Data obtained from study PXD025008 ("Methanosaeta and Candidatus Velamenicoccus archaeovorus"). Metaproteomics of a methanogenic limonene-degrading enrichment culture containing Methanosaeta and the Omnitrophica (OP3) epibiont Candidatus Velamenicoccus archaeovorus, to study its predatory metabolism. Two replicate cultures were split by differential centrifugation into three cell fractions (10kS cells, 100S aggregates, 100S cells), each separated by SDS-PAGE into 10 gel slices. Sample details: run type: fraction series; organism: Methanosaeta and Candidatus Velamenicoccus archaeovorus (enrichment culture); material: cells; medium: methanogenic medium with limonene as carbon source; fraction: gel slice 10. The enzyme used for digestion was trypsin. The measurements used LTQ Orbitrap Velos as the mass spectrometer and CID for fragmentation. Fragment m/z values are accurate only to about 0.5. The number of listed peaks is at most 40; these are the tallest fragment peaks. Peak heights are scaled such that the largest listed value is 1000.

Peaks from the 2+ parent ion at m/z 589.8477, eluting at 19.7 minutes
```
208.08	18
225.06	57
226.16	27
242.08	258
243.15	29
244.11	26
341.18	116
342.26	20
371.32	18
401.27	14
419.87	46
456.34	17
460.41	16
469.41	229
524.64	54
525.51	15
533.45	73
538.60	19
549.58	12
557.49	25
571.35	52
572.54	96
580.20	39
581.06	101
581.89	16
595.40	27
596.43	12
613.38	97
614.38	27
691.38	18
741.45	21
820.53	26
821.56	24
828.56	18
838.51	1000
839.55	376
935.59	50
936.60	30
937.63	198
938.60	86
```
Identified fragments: 225.06 (b2-NH3+); 242.08 (b2+); 341.18 (b3+); 419.87 (y8++); 469.41 (y9++); 533.45 (y10++); 581.06 (prec-H2O++); 595.40 (y6-H2O+); 613.38 (y6+); 614.38 (y6+ isotope); 741.45 (y7+); 820.53 (y8-H2O+); 838.51 (y8+); 839.55 (y8+ isotope); 935.59 (b9+); 936.60 (b9+ isotope); 937.63 (y9+); 938.60 (y9+ isotope)
Suggested sequence: IQVPKPSNAPK
Reliability: near certain, 99%
Runners-up: n/a
Calculated monoisotopic mass: 1177.6819 Da
Mass error: -0.9 ppm
Share of listed intensity explained: 83%
Bonds covered: 6 of 10
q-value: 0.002